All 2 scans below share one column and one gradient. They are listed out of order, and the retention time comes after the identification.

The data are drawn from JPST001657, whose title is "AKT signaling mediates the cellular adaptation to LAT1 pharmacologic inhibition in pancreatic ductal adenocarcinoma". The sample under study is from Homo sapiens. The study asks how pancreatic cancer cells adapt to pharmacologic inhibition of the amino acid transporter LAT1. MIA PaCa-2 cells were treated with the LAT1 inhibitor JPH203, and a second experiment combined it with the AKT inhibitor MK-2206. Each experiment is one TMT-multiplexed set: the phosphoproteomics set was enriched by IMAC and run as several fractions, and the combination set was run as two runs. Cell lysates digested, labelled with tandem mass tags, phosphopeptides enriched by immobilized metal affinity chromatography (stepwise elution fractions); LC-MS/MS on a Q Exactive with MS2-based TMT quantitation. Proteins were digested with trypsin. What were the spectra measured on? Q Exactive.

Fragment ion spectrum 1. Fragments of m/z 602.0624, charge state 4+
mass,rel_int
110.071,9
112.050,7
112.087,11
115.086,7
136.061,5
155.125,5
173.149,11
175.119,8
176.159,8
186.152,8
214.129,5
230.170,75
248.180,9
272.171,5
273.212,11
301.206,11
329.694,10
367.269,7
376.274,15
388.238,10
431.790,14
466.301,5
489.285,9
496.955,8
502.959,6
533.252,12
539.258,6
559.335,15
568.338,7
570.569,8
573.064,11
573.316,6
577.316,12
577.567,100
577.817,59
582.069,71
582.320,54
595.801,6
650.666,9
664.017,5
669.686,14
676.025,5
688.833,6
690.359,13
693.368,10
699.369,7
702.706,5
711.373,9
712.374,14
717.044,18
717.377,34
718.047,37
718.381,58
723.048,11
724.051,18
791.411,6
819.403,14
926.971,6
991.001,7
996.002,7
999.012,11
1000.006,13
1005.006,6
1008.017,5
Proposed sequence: [+229.1629]-ASTNSETNRGES[+79.9663]EK[+229.1629]K[+229.1629]
Confidence in the match: firm, 99%
Lower-ranked matches: nothing close
Annotation: 112.087 is imm(R-17) | 230.170 is cleaved tag | 273.212 is a1 | 301.206 is b1 | 367.269 is y2^2 | 376.274 is y1 | 388.238 is b2 | 431.790 is y3^2 | 466.301 is y4-98^2 | 489.285 is b3 | 559.335 is y6-98^2 | 577.567 is prec-98^4 | 577.817 is prec-98^4 13C | 595.801 is b9^2 | 688.833 is b11^2 | 690.359 is b5 | 791.411 is a6 | 819.403 is b6
Recorded at 37.5 min

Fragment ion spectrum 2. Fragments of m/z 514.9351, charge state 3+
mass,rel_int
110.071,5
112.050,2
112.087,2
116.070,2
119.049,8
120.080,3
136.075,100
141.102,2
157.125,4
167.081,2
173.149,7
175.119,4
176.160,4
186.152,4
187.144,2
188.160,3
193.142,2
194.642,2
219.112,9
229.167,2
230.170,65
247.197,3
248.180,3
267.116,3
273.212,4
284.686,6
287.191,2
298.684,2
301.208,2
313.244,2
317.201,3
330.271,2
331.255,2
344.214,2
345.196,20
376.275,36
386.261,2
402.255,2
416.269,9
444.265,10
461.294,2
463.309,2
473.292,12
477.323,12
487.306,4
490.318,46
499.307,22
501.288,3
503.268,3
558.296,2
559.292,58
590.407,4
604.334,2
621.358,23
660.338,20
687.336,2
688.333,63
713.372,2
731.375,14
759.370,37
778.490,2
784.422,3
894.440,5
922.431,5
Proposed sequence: [+229.1629]-DVDEAYMNK[+229.1629]
Confidence in the match: firm, 99%
Lower-ranked matches: nothing close
Annotation: 136.075 is imm(Y) | 230.170 is cleaved tag | 317.201 is a1 | 345.196 is b1 | 376.275 is y1 | 416.269 is a2 | 444.265 is b2 | 473.292 is y2-17 | 490.318 is y2 | 559.292 is b3 | 604.334 is y3-17 | 621.358 is y3 | 660.338 is a4 | 688.333 is b4 | 731.375 is a5 | 759.370 is b5 | 784.422 is y4 | 894.440 is a6 | 922.431 is b6
Recorded at 58.3 min